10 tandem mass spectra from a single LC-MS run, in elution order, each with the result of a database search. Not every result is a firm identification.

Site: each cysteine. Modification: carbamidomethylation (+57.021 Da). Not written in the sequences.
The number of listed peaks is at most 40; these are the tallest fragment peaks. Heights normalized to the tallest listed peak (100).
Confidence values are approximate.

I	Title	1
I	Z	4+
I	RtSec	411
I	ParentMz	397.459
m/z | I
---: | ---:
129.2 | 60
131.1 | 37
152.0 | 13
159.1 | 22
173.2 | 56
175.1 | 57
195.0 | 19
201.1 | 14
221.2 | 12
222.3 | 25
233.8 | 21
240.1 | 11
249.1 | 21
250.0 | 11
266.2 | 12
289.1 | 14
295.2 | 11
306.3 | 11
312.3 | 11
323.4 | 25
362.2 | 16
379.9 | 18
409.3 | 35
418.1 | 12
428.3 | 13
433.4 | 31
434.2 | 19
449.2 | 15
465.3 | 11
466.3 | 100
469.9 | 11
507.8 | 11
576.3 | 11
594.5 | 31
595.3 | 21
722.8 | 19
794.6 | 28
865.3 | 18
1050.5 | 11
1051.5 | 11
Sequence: ASLQHGQAAEKGPHR
How sure: 0.99
Modifications: none | Molecular formula: C66H107N25O21 | Calculated monoisotopic mass: 1585.8073 Da | Intensity explained: 47% | Species: Homo sapiens
Assignments: a2 (131.1), b2 (159.1), y1 (175.1), y4 2+ (233.8), y2-NH3 (295.2), y2 (312.3), b7 2+ or y6 2+ (362.2), y3 (409.3), y4-NH3 (449.2), y4 (466.3), b6-H2O or y5-H2O (576.3), y5 or y11 2+ (594.5), y7 (794.6), y8 (865.3), y10 (1050.5)

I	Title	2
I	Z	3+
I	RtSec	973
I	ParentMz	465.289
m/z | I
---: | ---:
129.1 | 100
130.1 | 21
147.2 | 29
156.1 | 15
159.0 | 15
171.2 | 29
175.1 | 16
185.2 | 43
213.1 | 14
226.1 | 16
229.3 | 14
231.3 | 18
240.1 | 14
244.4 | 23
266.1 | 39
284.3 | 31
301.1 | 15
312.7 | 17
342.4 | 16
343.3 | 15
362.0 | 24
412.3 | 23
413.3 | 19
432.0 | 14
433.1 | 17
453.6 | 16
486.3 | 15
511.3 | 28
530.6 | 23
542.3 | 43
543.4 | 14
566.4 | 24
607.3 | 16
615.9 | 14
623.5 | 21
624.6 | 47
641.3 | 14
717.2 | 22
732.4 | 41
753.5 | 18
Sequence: QELPVRLANILK
How sure: 0.60
Alternatives: something else (0.40)
Assignments: y1-H2O (129.1), y1 (147.2), b2-H2O (240.1), y4 2+ (244.4), b5 2+ (284.3), b9 2+ (511.3), b11 2+ (624.6)

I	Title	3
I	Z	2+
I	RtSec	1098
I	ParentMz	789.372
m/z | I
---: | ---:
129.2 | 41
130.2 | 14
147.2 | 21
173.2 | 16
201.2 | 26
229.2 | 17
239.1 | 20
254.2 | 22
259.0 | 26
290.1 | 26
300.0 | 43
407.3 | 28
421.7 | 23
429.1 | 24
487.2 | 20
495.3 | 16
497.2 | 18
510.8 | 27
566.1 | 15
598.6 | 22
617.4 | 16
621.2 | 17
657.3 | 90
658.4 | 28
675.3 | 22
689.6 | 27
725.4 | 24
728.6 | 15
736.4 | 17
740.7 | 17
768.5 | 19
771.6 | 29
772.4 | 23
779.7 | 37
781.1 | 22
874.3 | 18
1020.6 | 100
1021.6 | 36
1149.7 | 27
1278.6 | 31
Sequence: EAVEEPSSKDVMEK
How sure: 0.99
Modifications: none | Molecular formula: C65H108N16O27S | Calculated monoisotopic mass: 1576.7291 Da | Intensity explained: 42% | Species: Homo sapiens
Assignments: y1-H2O (129.2), y1 (147.2), a2 (173.2), b2 (201.2), b3 (300.0), y3 (407.3), b4 (429.1), y9 2+ (510.8), y12 2+ (689.6), y9 (1020.6), y9 M+1 (1021.6), y10 (1149.7), y11 (1278.6)

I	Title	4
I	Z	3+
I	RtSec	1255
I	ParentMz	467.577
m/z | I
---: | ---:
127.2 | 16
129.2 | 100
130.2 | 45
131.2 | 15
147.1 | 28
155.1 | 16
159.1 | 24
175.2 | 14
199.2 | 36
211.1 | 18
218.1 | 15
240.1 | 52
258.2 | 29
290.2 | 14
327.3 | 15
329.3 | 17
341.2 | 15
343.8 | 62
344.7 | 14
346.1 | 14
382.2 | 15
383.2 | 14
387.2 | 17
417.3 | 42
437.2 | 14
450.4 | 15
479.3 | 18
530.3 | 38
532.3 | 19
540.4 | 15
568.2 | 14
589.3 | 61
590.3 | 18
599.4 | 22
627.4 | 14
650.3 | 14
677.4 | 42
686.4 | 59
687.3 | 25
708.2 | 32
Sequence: EKGLSAEPGWQAK
How sure: 0.99
Modifications: none | Molecular formula: C62H97N17O20 | Calculated monoisotopic mass: 1399.7096 Da | Intensity explained: 46% | Species: Homo sapiens
Assignments: y1-H2O (129.2), y1 (147.1), immonium W (159.1), y2 (218.1), b2-H2O (240.1), b2 (258.2), y6 2+ (343.8), y4 (532.3), y5 (589.3), y5 M+1 (590.3), y6 (686.4), y6 M+1 (687.3)

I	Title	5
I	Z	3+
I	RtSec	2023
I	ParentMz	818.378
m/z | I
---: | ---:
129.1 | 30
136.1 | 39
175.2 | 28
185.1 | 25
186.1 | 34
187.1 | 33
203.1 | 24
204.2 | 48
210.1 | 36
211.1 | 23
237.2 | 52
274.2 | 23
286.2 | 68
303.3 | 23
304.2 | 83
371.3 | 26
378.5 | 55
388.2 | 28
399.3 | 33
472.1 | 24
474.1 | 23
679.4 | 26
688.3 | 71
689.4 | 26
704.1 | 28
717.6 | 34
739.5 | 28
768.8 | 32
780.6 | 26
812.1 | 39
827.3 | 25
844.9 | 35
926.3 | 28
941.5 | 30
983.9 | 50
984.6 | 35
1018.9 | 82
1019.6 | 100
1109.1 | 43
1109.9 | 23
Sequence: SDTIANYELVYKDGEHGEEQR
How sure: 0.99
Modifications: none | Molecular formula: C104H157N29O40 | Calculated monoisotopic mass: 2452.1143 Da | Intensity explained: 44% | Species: Homo sapiens
Assignments: immonium Y (136.1), y1 (175.2), b2-H2O (185.1), b2 (203.1), b3-H2O or y2-NH3 (286.2), y2 (303.3), b3 (304.2), y6 2+ (378.5), b4-H2O (399.3), y18 3+ (717.6), y13 2+ (780.6), y14 2+ (844.9), y15 2+ (926.3), y8 (941.5), y16 2+ (983.9), y17 2+ (1018.9)

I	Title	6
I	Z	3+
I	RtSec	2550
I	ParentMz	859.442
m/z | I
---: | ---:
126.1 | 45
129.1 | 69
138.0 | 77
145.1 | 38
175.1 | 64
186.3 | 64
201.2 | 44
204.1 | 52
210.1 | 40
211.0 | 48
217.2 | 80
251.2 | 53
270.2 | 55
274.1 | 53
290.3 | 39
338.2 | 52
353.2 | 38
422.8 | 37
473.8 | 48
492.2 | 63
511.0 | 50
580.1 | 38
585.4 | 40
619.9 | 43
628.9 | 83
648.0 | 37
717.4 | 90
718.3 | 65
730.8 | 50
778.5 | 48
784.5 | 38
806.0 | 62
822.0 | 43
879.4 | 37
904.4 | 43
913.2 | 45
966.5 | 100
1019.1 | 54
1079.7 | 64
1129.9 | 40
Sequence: LHVSHKVPGDVSLQLSTLEMDDR
How sure: 0.90
Modifications: none | Molecular formula: C110H182N32O37S | Calculated monoisotopic mass: 2575.3064 Da | Intensity explained: 32% | Species: Homo sapiens
Assignments: b2 2+ (126.1), y1 (175.1), b2 (251.2), y2 (290.3), b11 2+ (585.4), b12 2+ (628.9), y6 (778.5), b15 2+ (806.0), y22 3+ (822.0), y7 (879.4), y8 (966.5), y9 (1079.7)

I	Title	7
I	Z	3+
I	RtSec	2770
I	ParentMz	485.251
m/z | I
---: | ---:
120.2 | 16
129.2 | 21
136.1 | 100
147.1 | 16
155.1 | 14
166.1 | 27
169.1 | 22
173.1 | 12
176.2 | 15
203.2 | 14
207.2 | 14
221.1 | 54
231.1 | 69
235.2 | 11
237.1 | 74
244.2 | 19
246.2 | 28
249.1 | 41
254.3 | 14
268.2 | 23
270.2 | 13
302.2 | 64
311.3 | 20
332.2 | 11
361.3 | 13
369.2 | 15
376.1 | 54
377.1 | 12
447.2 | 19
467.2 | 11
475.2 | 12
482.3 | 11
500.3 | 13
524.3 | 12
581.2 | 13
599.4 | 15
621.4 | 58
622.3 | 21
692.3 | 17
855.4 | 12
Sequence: VMTPAVYAPYDVK
How sure: 0.99
Modifications: none | Molecular formula: C68H104N14O19S | Calculated monoisotopic mass: 1452.7323 Da | Intensity explained: 44% | Species: Homo sapiens
Assignments: y1-H2O (129.2), immonium Y (136.1), y1 (147.1), a2 (203.2), b2 (231.1), y2 (246.2), y5 2+ (311.3), b3 (332.2), y3 (361.3), b5-H2O (482.3), b5 (500.3), y4 (524.3), b6 (599.4), y5 (621.4), y5 M+1 (622.3), y6 (692.3), y7 (855.4)

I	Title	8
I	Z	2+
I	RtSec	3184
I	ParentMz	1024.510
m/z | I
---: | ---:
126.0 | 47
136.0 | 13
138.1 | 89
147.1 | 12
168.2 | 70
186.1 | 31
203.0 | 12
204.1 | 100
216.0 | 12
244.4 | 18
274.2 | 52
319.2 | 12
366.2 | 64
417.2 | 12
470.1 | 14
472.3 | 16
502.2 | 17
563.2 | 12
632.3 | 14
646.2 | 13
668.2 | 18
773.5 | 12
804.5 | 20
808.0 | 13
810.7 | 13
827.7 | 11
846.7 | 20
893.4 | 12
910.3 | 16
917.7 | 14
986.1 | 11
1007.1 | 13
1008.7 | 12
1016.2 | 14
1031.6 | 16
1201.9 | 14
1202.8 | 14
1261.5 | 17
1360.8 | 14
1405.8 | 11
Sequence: LSSEGTLEISNIQIEDSGR
How sure: 0.90
Modifications: none | Molecular formula: C84H142N24O35 | Calculated monoisotopic mass: 2047.0069 Da | Intensity explained: 11% | Species: Homo sapiens
Assignments: y3 (319.2), b4 (417.2), y5 (563.2), y7 (804.5), y8 (917.7), y9 (1031.6), y12 (1360.8)

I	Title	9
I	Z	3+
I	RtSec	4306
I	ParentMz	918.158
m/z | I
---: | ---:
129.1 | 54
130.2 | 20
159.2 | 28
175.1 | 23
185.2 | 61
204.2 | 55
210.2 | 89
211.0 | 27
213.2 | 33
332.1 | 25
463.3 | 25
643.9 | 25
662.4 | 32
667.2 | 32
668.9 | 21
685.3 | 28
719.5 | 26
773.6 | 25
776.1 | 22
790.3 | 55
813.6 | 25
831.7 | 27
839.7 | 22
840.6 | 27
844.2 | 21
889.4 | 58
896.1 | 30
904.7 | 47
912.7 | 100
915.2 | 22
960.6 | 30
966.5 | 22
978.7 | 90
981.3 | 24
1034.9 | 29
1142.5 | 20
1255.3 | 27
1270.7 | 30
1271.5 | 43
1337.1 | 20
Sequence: VLTGNPRLDLQEINNWVQAQMKGK
How sure: 0.90
Modifications: none | Molecular formula: C120H198N36O36S | Calculated monoisotopic mass: 2751.4490 Da | Intensity explained: 38% | Species: Homo sapiens
Assignments: y1-H2O (129.1), immonium W (159.2), a2 (185.2), y2 (204.2), b2 (213.2), y3 (332.1), y4 (463.3), y6 (662.4), b12 2+ (668.9), y13 2+ or b14-H2O 2+ (773.6), y7 (790.3), b15 2+ (839.7), y8 (889.4), b9 (966.5), y22 2+ (1270.7)

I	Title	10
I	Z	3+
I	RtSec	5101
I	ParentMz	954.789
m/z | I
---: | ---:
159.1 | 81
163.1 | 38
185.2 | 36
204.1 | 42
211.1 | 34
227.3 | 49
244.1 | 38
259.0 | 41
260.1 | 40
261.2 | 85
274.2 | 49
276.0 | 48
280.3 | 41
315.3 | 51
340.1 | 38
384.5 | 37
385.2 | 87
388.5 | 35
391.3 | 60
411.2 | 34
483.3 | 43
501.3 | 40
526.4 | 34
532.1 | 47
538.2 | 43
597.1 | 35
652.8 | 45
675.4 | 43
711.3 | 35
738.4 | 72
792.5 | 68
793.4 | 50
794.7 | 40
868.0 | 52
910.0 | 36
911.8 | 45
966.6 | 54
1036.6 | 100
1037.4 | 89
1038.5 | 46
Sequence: SVQGELGWIASPLEGGWEEVSIM(ox)DEK
How sure: 0.90
Modifications: oxidation on M23 | Molecular formula: C126H192N30O44S | Calculated monoisotopic mass: 2861.3429 Da | Intensity explained: 28% | Species: Homo sapiens
Assignments: immonium W (159.1), y2 (276.0), b3 (315.3), y3 (391.3), b5 (501.3), y4 (538.2), y6 (738.4), y15 2+ (868.0), y16 2+ (911.8), y8 (966.6)

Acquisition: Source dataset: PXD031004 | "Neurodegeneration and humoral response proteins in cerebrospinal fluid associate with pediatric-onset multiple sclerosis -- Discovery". The sample comes from Homo sapiens. Sample details: material: cerebrospinal fluid; time: first demyelinating attack. Proteins were digested with trypsin. Mass spectrometer used: Orbitrap Fusion. MS2 resolution: low (0.5 m/z tolerance).